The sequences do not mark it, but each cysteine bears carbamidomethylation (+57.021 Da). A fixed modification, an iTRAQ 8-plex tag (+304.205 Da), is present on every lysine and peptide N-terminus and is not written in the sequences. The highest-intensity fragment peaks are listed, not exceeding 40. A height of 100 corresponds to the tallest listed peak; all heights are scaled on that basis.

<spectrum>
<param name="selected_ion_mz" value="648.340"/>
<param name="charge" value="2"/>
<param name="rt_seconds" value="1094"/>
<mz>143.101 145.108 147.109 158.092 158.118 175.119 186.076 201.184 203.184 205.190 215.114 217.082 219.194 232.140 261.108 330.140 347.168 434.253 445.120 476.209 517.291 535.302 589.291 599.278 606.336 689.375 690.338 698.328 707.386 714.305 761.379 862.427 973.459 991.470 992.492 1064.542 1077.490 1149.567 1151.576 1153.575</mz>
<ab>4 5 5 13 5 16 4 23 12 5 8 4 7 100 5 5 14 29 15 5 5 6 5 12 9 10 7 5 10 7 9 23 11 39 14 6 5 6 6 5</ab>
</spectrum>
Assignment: ETATLEDGR, probability 0.99
PTMs: only the fixed ones | Elemental formula: C46[13C]7H90N15[15N]O21 | Bond coverage: 8 of 8 | Protein match: Uncharacterized protein RGD1305828_predicted (Dpy19l4, A6JFT1) | Stretches of unproven order: none
Fragment matches: [(158.092, "y1-NH3+"), (175.119, "y1+"), (215.114, "y2-NH3+"), (232.140, "y2+"), (330.140, "y3-NH3+"), (347.168, "y3+"), (434.253, "b1+"), (476.209, "y4+"), (517.291, "b2-H2O+"), (535.302, "b2+"), (589.291, "y5+"), (606.336, "b3+"), (689.375, "b4-H2O+"), (690.338, "y6+"), (707.386, "b4+"), (761.379, "y7+"), (862.427, "y8+"), (1064.542, "b7+")]

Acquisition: Species of origin: Rattus rattus. The proteins were cleaved with trypsin. The measurements used LTQ Orbitrap Velos as the mass spectrometer and HCD for fragmentation.